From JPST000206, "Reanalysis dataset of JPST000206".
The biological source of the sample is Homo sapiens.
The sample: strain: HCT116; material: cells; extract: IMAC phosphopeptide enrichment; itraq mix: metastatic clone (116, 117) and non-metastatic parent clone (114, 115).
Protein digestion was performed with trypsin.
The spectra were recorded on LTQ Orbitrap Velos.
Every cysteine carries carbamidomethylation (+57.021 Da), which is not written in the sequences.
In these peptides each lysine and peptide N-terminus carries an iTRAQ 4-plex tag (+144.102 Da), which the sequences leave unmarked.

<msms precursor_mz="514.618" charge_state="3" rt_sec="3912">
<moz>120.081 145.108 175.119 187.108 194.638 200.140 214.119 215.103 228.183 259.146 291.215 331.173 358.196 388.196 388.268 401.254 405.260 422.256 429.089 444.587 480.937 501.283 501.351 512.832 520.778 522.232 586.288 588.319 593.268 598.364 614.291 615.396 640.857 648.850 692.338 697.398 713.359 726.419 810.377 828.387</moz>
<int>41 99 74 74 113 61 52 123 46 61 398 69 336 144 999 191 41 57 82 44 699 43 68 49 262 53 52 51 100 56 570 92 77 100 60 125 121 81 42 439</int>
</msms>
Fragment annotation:
145.108,whole tag
187.108,internal-VD-CO
194.638,y2++
214.119,internal-VN
215.103,internal-VD
291.215,y1
331.173,b2
388.196,b3
388.268,y2
501.351,y3
586.288,a5
598.364,y4-NH3
614.291,b5
615.396,y4
713.359,b6
810.377,b7-H2O
828.387,b7
What it could be:
  GEGPEVDVNLPK | 99%
Formula: C62[13C]6H112N16[15N]2O22
Theoretical neutral mass: 1540.8341 Da
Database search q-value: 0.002
Protein match: Neuroblast differentiation-associated protein AHNAK (AHNAK, Q09666)
Species: Homo sapiens
Precursor neutral mass: 1540.832 Da
Stretches of unproven order: G1-E2, P4-E5